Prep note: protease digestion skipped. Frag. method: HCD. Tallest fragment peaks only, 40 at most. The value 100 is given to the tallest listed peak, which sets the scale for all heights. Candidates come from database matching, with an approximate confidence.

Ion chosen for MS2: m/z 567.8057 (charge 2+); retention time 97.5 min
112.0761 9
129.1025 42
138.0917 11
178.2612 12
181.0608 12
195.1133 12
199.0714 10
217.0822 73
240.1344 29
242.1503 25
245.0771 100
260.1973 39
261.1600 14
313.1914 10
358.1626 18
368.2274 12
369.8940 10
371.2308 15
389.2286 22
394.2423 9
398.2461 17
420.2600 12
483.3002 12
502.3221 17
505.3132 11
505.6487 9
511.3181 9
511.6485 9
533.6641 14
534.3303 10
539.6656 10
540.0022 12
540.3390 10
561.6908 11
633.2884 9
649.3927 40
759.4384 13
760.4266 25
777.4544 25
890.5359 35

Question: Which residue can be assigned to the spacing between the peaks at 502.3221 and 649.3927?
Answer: Observed difference: 147.0706. Matching residue: phenylalanine (F). Residue mass: 147.0684.

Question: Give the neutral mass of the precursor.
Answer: It is 1133.597 Da, since (m/z − 1.00728) × 2 gives that value.

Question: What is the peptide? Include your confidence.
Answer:
#1 DELQFLEKI - 99%

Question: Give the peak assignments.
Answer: 260.20: y2+; 502.32: y4+; 649.39: y5+; 777.45: y6+; 389.23: y6++; 890.54: y7+; 245.08: b2+; 358.16: b3+; 633.29: b5+; 371.23: y3-H2O+; 759.44: y6-H2O+; 760.43: y6-NH3+; 217.08: a2+; 242.15: int LQ; 261.16: int FL

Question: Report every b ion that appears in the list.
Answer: b2, b3 and b5.

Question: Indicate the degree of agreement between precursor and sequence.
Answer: Using the theoretical m/z of 567.8057, one obtains an error of 0.0 ppm.